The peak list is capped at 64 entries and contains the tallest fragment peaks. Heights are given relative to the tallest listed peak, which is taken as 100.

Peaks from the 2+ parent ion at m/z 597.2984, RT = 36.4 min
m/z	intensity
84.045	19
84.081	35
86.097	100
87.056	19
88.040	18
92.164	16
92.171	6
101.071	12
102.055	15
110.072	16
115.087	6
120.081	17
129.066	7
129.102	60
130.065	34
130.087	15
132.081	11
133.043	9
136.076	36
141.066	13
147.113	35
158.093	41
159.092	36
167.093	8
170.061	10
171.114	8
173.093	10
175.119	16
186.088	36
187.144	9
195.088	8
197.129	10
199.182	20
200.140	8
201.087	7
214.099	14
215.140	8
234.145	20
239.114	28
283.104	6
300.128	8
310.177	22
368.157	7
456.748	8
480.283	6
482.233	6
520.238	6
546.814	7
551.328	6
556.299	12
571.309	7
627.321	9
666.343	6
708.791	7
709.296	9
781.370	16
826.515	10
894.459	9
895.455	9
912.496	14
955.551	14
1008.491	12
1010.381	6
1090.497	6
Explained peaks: 147.113 -> y(1) +K | 310.177 -> y(2) +Y | 480.283 -> y(4) +GI | 551.328 -> y(5) +A | 666.343 -> y(6) +D | 781.370 -> y(7) +D | 894.459 -> y(8) +I | 1008.491 -> y(9) +N | 186.088 -> b(2) +NA | 300.128 -> b(3) +N | 129.102 -> y(1)-18 | 130.087 -> y(1)-17 | 283.104 -> b(3)-17 | 87.056 -> a(1) | 158.093 -> a(2) | 84.081 -> immonium K-17 | 86.097 -> immonium L/I | 88.040 -> immonium D | 136.076 -> immonium Y | 895.455 -> y(8) iso1
Candidates:
#1 NANIDDAGIYK (prob. 99%)
Precursor error: +8.2 ppm
Bond coverage: 8 of 10
Protein: Neural cell adhesion molecule 1 (Ncam1, P13595)
Neutral mass: 1192.582 Da

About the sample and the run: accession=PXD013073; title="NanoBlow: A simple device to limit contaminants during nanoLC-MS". Derived from Mus musculus. Peptides were produced with trypsin as the protease. MS instrument: Q Exactive | fragmentation: HCD.